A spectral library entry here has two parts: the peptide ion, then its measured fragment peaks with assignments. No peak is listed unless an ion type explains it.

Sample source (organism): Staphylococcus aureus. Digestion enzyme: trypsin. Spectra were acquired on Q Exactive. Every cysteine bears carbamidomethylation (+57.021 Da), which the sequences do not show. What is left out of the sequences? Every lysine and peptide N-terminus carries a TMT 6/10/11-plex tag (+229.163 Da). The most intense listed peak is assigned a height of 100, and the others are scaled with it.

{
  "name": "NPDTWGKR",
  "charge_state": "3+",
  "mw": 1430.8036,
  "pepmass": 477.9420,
  "msms": [[112.0871,6,"imm(R-NH3)"],[158.0923,4,"y_1-NH3"],[159.0915,34,"imm(W)"],[175.1188,23,"y_1"],[213.0868,4,"int PD"],[230.1699,56,"whole tag"],[260.1390,6,"int TW-CO"],[288.1338,3,"int TW"],[314.1346,3,"int PDT"],[316.2179,14,"a_1"],[344.2127,53,"b_1"],[415.2861,6,"int GK"],[441.2658,4,"b_2"],[515.3497,3,"y_2-NH3"],[556.2924,74,"b_3"],[572.3710,28,"y_3-NH3"],[589.3972,3,"y_3"],[657.3397,18,"b_4"],[758.4504,10,"y_4-NH3"],[775.4763,8,"y_4"],[858.5139,3,"y_5-H2O"],[876.5244,100,"y_5"],[974.5248,5,"y_6-NH3"],[1088.6044,35,"y_7"]]
}
Confidence: confident, 99%

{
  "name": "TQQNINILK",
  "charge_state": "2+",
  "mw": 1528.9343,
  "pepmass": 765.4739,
  "msms": [[101.0713,3,"imm(Q)"],[230.1702,100,"whole tag"],[303.2226,5,"a_1"],[331.2178,15,"b_1"],[376.2758,41,"y_1"],[431.2814,3,"a_2"],[459.2766,12,"b_2"],[489.3601,21,"y_2"],[559.3412,5,"a_3"],[587.3349,10,"b_3"],[602.4440,6,"y_3"],[673.3831,3,"a_4"],[701.3781,18,"b_4"],[716.4871,14,"y_4"],[756.9680,8,"prec-NH3++"],[786.4677,5,"a_5"],[814.4609,10,"b_5"],[829.5715,6,"y_5"],[928.5059,15,"b_6"],[943.6119,4,"y_6"],[1041.5894,9,"b_7"],[1154.6735,4,"b_8"]]
}
Confidence: confident, 99%

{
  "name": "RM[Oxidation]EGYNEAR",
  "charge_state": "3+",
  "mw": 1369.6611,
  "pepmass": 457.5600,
  "msms": [[102.0552,27,"imm(E)"],[112.0871,17,"imm(R-NH3)"],[136.0756,64,"imm(Y)"],[158.0923,25,"y_1-NH3"],[175.1188,60,"y_1"],[229.1294,11,"y_2-NH3"],[230.1699,48,"whole tag"],[246.1557,100,"y_2"],[358.2760,40,"a_1"],[375.1982,13,"y_3"],[386.2716,18,"b_1"],[472.2142,12,"y_4-NH3"],[598.3505,11,"b_3-CH4SO"],[652.3042,14,"y_5"],[655.3722,8,"b_4-CH4SO"],[709.3253,25,"y_6"],[818.4357,12,"b_5-CH4SO"],[820.3563,7,"y_7-H2O"],[838.3678,13,"y_7"],[921.4047,9,"y_8-CH4SO"],[932.4775,68,"b_6-CH4SO"],[996.4760,11,"b_6"],[1061.5201,71,"b_7-CH4SO"],[1132.5581,14,"b_8-CH4SO"]]
}
Confidence: confident, 99%

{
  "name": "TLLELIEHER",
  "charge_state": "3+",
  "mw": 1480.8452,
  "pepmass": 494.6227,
  "msms": [[102.0551,22,"imm(E)"],[110.0714,10,"imm(H)"],[112.0870,2,"imm(R-NH3)"],[158.0921,2,"y_1-NH3"],[175.1186,24,"y_1"],[199.1801,5,"int LL-CO"],[215.1386,4,"int LE-CO"],[227.1748,1,"int LL"],[230.1697,3,"whole tag"],[243.1334,4,"int LE"],[303.2221,2,"a_1"],[304.1607,10,"y_2"],[331.2171,17,"b_1"],[378.1400,3,"int EHE-H2O"],[380.1920,3,"int IEH"],[396.1504,3,"int EHE"],[416.3061,7,"a_2"],[424.1930,6,"y_3-NH3"],[426.2902,3,"b_2-H2O"],[441.2198,43,"y_3"],[444.3008,55,"b_2"],[509.2346,1,"int IEHE"],[529.3901,5,"a_3"],[552.2515,17,"y_4-H2O"],[553.2325,4,"y_4-NH3"],[557.3849,48,"b_3"],[570.2619,57,"y_4"],[658.4324,12,"a_4"],[666.3188,3,"y_5-NH3"],[668.4164,1,"b_4-H2O"],[683.3458,42,"y_5"],[686.4268,100,"b_4"],[771.5161,4,"a_5"],[779.4030,2,"y_6-NH3"],[781.5008,2,"b_5-H2O"],[796.4296,18,"y_6"],[799.5104,26,"b_5"],[907.4617,4,"y_7-H2O"],[912.5953,2,"b_6"],[925.4719,7,"y_7"],[1041.6383,1,"b_7"]]
}
Confidence: confident, 99%